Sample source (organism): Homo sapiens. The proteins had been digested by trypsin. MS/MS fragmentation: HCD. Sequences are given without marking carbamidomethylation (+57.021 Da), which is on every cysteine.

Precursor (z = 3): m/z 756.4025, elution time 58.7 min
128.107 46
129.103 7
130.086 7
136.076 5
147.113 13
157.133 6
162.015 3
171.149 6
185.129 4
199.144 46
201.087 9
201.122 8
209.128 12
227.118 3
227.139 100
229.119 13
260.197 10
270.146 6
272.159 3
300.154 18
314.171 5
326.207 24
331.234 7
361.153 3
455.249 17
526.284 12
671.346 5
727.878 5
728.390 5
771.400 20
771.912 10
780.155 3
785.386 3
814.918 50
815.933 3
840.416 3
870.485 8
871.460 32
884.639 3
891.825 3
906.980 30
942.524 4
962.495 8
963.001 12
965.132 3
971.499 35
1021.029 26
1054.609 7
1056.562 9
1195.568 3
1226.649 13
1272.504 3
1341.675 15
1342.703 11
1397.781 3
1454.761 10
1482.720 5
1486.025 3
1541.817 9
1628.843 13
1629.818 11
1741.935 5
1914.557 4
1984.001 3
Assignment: [Acetyl]-LAVEALSSLDGDLAGRYYALK, 99%
Calculated monoisotopic mass: 2266.1845 Da
Precursor mass error: +0.5 ppm
Cleavages seen: 16 of 20
Source protein: Creatine kinase B-type (CKB, P12277)
Position in protein: 157-177
Order not shown by the fragments: G11-D12, L13-A14, R16-Y18
Peaks accounted for: 128.107 a1, 129.103 y1-H2O, 130.086 y1-NH3, 136.076 immonium Y, 147.113 y1, 157.133 int AL-CO, 185.129 int AL, 199.144 a2, 201.087 int EA, 201.122 int LS, 209.128 b2-H2O, 227.139 b2, 229.119 int VE, 260.197 y2, 272.159 int ALS, 300.154 int AVE, 314.171 int EAL, 326.207 b3, 331.234 y3, 455.249 b4, 526.284 b5, 671.346 y12++, 727.878 y13++, 771.400 y14++, 814.918 y15++, 870.485 y7, 871.460 y16++, 906.980 y17++, 962.495 y18-H2O++, 963.001 y18-NH3++, 971.499 y18++, 1021.029 y19++, 1054.609 y9, 1056.562 y20++, 1195.568 b12-H2O, 1226.649 y11, 1341.675 y12, 1454.761 b15, 1541.817 y14, 1628.843 y15, 1741.935 y16